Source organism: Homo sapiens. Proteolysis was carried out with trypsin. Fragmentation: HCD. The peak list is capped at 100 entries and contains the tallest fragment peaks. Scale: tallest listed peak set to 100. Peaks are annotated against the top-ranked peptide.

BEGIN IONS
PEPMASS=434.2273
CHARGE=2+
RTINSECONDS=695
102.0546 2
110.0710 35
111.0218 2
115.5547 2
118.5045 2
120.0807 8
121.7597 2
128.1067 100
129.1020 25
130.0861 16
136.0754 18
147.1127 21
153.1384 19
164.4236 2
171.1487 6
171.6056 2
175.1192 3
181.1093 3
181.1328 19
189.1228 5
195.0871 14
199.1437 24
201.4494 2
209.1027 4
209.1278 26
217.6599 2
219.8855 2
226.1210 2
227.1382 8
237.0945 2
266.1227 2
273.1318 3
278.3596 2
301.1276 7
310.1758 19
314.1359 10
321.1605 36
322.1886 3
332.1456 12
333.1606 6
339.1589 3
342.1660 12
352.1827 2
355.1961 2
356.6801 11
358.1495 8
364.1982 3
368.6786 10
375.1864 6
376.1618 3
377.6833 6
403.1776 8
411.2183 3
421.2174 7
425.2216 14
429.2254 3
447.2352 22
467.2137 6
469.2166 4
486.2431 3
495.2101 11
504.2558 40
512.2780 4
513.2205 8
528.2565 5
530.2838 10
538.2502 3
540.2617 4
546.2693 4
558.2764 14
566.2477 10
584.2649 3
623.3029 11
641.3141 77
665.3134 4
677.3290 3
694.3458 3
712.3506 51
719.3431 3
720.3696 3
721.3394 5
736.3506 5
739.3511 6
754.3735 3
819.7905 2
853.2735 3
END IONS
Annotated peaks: y1 147.1127 | y2 310.1758 | y3 447.2352 | y4 504.2558 | y5 641.3141 | y5^2+ 321.1605 | y6 712.3506 | y6^2+ 356.6801 | b2 227.1382 | b3 364.1982 | b4 421.2174 | b5 558.2764 | b6 721.3394 | y1-H2O 129.1020 | y1-NH3 130.0861 | y3-H2O 429.2254 | y4-H2O 486.2431 | b2-H2O 209.1278 | b5-H2O 540.2617 | a1 128.1067 | a2 199.1437 | a5 530.2838 | p-H2O^2+ 425.2216 | internal AH-CO 181.1093 | internal HG 195.0871 | internal AH 209.1027 | internal AHG 266.1227 | internal HY-CO 273.1318 | internal HY 301.1276 | internal HGH 332.1456 | internal GHY 358.1495 | internal HGHY 495.2101 | Imm-H 110.0710 | Imm-Y 136.0754
Peptide: [+42.0106]-IAHGHYK
Conf.: high, 99%
Molecular formula: C40H58N12O10 | Calculated monoisotopic mass: 866.4399 Da | Cleavages seen: 6 of 6 | Measured neutral mass: 866.440 Da | Residues the ladder does not order: none